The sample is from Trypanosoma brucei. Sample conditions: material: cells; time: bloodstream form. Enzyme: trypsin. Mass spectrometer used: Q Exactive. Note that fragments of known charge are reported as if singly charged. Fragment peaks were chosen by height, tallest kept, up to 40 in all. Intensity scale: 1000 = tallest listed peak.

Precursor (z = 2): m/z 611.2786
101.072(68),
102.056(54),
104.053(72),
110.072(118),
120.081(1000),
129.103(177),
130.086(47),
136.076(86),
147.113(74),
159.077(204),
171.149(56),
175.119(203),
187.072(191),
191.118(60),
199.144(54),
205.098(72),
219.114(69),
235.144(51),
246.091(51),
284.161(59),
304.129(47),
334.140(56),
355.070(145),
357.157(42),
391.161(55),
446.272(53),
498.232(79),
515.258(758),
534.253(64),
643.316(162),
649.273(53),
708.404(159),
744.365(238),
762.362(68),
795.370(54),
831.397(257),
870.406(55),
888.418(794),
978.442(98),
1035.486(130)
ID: DAFGSTQPNER (firm, 99%)
Theoretical neutral mass: 1220.5422 Da
Matched intensity: 73%
From protein: RRM domain-containing protein (Tb03.27F10.290, Q57WY6)
Protein positions: 195-205
Measured neutral mass: 1220.543 Da
Annotation: y1 at 175.119, y4 at 515.258, y5 at 643.316, y6 at 744.365, y7 at 831.397, y8 at 888.418, y9 at 1035.486, b2 at 187.072, b3 at 334.140, b4 at 391.161, y4-NH3 at 498.232, y8-H2O at 870.406, a2 at 159.077, internal AF-CO at 191.118, internal FG at 205.098, internal AF at 219.114, immonium Q at 101.072, immonium E at 102.056, immonium F at 120.081